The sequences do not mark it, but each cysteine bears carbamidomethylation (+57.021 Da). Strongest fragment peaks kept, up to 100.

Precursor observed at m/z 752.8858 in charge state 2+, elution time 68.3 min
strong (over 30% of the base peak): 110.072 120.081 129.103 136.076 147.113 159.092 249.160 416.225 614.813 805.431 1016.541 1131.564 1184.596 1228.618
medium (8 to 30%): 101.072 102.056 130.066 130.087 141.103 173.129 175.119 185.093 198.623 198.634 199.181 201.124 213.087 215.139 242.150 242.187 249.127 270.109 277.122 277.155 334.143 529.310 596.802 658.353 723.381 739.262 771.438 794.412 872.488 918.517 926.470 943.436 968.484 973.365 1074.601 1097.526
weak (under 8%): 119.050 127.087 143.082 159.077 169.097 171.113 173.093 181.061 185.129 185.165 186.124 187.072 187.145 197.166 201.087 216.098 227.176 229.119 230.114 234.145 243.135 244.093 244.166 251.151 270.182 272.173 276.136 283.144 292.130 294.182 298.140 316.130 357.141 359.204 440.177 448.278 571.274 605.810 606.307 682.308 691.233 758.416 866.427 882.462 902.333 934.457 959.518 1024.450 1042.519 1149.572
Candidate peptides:
#1 YLPDGSTIEIGPSR, 99%
Formula: C66H105N17O23
Calculated mass: 1503.7569 Da
Precursor error: +0.1 ppm
Intensity explained: 36%
Backbone bonds with an ion: 11 of 13
Protein match: Alpha-centractin (ACTR1A, P61163)
Location: 242-255
Measured neutral mass: 1503.757 Da
Ion assignments: 175.119 y1 +R | 359.204 y3 +PS | 416.225 y4 +G | 529.310 y5 +I | 658.353 y6 +E | 771.438 y7 +I | 872.488 y8 +T | 959.518 y9 +S | 1016.541 y10 +G | 1131.564 y11 +D | 1228.618 y12 +P | 614.813 y12++ | 277.155 b2 +YL | 605.810 y12-H2O++ | 249.160 a2 | 270.109 PDG internal | 357.141 PDGS internal | 571.274 PDGSTI internal | 102.056 immonium E | 136.076 immonium Y | 606.307 y12-H2O++ isotope

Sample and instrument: The sample material stems from Homo sapiens. Experimental condition: material: saliva; clinical group: healthy; fraction: 2. The experiment used HCD for fragmentation.